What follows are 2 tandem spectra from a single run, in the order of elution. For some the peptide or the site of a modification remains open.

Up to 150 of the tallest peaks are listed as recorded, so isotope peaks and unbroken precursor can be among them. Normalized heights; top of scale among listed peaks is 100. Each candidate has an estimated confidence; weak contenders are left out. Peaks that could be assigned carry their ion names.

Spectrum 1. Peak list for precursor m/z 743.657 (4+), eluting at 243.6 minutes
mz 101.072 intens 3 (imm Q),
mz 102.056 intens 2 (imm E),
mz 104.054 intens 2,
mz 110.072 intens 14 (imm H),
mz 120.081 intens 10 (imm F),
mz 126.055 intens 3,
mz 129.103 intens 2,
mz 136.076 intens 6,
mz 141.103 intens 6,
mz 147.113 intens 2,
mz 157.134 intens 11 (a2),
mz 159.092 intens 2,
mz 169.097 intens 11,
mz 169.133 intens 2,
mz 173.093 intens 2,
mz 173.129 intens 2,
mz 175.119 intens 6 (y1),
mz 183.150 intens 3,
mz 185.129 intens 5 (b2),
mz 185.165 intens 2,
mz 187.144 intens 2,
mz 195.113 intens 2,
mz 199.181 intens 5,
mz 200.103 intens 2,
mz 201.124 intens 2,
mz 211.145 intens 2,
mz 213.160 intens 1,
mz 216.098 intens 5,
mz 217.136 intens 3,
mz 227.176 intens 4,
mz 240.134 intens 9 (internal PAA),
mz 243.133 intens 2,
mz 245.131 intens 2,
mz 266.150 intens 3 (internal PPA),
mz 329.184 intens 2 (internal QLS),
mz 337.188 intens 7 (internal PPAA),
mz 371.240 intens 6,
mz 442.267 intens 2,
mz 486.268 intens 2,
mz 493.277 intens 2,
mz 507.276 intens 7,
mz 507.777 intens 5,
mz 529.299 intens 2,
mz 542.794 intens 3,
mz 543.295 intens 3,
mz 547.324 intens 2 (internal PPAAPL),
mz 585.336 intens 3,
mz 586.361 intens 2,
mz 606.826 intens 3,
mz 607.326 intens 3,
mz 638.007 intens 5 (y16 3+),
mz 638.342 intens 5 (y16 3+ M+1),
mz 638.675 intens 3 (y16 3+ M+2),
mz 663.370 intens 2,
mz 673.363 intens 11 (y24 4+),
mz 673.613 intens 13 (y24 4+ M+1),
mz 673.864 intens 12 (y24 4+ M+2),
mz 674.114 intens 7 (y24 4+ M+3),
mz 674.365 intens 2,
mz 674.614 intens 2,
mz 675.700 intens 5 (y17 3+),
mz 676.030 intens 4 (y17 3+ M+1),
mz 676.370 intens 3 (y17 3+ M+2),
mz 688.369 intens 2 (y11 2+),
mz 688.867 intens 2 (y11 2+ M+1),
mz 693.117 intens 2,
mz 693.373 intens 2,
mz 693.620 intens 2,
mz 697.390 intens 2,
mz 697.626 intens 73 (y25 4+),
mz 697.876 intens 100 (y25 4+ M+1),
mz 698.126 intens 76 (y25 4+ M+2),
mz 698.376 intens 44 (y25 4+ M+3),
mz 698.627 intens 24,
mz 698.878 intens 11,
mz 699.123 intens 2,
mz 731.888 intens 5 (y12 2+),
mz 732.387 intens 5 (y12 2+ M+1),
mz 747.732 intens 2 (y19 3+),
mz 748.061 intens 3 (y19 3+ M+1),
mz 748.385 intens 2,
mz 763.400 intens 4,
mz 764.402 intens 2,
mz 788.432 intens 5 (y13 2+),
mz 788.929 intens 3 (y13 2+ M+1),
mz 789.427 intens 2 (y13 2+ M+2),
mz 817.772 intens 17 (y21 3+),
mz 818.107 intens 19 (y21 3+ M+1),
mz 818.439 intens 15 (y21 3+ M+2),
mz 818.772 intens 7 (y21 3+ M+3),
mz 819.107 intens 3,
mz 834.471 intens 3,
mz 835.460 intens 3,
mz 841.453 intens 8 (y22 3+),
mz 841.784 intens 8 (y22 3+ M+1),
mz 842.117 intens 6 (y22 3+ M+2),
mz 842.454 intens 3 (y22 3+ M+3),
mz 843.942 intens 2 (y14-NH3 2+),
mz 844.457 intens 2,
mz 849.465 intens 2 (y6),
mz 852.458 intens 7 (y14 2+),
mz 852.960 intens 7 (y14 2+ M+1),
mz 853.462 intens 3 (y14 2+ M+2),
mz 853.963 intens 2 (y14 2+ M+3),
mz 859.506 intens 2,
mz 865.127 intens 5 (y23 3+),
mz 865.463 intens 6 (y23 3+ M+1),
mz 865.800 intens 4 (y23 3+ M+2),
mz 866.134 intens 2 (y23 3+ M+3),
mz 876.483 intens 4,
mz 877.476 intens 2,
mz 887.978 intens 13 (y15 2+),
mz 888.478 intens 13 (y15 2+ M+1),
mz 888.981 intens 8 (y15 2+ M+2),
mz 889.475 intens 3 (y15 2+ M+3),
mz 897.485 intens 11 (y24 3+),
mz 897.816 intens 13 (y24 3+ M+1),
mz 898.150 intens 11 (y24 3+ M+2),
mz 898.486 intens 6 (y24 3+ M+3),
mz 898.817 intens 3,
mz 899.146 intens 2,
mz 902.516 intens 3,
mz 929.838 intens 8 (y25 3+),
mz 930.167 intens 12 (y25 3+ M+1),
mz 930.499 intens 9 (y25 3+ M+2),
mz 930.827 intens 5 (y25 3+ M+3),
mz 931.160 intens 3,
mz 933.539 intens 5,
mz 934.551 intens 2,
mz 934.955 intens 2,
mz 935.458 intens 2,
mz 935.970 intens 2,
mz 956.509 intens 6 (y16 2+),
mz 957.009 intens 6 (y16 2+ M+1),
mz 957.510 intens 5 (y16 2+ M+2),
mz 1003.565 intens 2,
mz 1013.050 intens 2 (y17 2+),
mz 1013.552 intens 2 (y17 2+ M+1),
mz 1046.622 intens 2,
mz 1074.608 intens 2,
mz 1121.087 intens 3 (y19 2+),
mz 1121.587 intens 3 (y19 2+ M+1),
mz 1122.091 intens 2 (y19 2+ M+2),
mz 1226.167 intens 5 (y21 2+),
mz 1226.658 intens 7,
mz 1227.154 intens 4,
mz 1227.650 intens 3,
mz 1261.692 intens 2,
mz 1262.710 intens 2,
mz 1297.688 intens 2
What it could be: {"ALPPAAPLSELHAQLSGVEQLLEEFRR": "near certain"}
Stretches of unproven order: A1-L2, P7-L8, S9-E10, G17-L21, L22-R26

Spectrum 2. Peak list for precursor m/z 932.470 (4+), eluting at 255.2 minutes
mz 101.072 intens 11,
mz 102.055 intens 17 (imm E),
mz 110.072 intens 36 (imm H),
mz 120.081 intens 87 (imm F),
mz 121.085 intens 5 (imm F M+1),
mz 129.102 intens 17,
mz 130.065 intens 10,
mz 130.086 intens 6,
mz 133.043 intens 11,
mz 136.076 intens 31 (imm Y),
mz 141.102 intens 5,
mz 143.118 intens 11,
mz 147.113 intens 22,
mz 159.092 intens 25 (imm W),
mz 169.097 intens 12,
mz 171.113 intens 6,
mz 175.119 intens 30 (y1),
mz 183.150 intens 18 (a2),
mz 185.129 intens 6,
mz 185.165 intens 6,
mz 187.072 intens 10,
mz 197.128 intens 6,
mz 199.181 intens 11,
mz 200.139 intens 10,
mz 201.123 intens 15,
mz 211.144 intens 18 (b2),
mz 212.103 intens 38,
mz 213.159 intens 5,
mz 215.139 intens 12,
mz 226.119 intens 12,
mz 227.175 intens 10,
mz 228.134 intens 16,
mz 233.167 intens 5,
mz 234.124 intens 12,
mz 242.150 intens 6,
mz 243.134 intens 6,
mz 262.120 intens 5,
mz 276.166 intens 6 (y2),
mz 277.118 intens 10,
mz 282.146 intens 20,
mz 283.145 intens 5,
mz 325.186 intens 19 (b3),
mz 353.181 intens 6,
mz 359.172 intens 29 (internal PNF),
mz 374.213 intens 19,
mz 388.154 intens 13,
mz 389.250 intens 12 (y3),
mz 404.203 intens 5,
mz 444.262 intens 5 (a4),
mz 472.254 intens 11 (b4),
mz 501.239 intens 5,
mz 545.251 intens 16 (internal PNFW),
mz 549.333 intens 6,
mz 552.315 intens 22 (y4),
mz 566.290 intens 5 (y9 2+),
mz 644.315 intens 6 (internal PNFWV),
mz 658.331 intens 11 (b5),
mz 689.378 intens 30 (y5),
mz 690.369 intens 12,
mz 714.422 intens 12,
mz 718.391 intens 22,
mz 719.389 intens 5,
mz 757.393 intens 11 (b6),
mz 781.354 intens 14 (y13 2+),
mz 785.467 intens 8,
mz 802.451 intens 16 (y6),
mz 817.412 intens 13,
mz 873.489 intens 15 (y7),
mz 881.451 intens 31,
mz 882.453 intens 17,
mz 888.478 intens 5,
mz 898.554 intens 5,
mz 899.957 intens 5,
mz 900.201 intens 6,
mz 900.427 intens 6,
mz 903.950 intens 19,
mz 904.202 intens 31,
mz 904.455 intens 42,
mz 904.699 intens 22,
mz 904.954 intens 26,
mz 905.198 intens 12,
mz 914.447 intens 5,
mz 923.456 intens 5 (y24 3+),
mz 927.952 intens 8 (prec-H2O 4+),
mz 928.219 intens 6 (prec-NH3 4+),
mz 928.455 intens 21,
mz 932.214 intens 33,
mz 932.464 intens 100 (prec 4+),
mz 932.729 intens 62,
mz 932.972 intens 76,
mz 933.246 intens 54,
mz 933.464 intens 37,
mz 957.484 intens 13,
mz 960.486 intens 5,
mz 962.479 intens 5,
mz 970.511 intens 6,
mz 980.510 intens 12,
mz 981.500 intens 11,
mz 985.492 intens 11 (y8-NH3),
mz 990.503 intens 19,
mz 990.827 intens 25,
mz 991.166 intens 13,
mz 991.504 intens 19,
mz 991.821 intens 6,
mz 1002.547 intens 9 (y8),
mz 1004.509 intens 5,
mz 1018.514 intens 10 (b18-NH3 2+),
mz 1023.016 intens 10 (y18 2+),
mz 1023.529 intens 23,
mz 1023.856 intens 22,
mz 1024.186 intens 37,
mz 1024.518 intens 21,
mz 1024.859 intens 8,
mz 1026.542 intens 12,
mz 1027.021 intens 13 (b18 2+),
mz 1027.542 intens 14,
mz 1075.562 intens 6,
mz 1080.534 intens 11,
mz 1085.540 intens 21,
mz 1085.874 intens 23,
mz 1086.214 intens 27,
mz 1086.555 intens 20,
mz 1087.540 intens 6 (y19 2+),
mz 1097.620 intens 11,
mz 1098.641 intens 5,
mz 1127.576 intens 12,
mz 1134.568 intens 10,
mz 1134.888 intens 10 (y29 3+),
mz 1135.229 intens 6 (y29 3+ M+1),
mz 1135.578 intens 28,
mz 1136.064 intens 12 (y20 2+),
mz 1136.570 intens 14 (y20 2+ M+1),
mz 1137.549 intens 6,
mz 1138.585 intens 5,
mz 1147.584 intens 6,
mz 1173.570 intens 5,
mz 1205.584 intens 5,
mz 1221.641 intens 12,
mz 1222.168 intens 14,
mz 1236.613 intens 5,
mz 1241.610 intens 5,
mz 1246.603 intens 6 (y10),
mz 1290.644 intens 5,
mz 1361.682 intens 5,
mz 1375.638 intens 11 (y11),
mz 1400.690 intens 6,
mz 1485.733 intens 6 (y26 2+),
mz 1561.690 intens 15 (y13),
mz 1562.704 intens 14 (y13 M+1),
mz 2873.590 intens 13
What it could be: {"IPNFWVTTFVNHPQ[+0.9840]VSALLGEEDEEALHYLTR": "toss-up", "IPNFWVTTFVNHPQVSALLGEEDEEALHYLTR with an M+1 precursor": "long shot", "IPNFWVTTFVN[+0.9840]HPQVSALLGEEDEEALHYLTR": "long shot"}

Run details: Taxonomy: Homo sapiens. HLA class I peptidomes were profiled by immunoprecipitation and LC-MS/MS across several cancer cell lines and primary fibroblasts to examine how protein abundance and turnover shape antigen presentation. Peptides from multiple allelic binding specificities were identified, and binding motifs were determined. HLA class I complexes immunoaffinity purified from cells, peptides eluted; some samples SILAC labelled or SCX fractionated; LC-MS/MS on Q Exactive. The fragments were produced by HCD.